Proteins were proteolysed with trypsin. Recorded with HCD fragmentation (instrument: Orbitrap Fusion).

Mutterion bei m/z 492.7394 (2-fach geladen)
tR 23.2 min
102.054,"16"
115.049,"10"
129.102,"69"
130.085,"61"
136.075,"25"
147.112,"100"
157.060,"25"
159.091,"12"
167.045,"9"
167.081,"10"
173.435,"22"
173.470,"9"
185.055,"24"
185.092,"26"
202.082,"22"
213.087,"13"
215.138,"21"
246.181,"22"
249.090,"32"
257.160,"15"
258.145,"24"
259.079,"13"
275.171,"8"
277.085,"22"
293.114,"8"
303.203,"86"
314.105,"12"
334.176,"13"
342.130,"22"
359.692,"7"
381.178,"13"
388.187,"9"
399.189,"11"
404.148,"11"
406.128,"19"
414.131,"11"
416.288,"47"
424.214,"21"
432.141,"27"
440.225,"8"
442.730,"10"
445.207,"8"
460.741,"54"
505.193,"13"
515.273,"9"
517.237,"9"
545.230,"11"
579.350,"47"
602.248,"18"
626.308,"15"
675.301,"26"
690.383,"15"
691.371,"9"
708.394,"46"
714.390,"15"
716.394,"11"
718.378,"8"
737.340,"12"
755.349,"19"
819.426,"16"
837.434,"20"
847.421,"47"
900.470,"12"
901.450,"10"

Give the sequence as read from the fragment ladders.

Precursor: m/z 492.7394; charge: 2+; neutral mass: 983.464 Da.

Reading from the C-terminal end, the y series starts at water plus a proton (19.018):
y1 147.112: +128.094 = K
y2 246.181: +99.069 = V
y3 303.203: +57.022 = G
y4 416.288: +113.085 = L/I
y5 579.350: +163.062 = Y
y6 708.394: +129.044 = E
y7 837.434: +129.040 = E
Step from the last y ion to MH+: 147.04 = M(+15.99)

b series from the N-terminal end, starting value H+ (1.007):
b2 277.085: +276.078 = a gap, perhaps E + M(+15.99)
b3 406.128: +129.043 = E

Peptide matched to the spectrum: M(ox)EEYLGVK, computed mass 983.463 Da. The masses do not tell L from I, so that choice is not read from the ladders.

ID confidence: almost certain
Peak assignments: 102.05: immonium E, 129.10: y_1-H2O, 130.09: y_1-NH3, 136.08: immonium Y, 147.11: y_1, 213.09: b_2-CH4SO, 246.18: y_2, 249.09: a_2, 277.09: b_2, 293.11: internal-EY, 303.20: y_3, 334.18: internal-YLG, 342.13: b_3-CH4SO, 406.13: b_3, 416.29: y_4, 460.74: p-CH4SO^2, 505.19: b_4-CH4SO, 579.35: y_5, 675.30: b_6-CH4SO, 690.38: y_6-H2O, 691.37: y_6-NH3, 708.39: y_6, 819.43: y_7-H2O, 837.43: y_7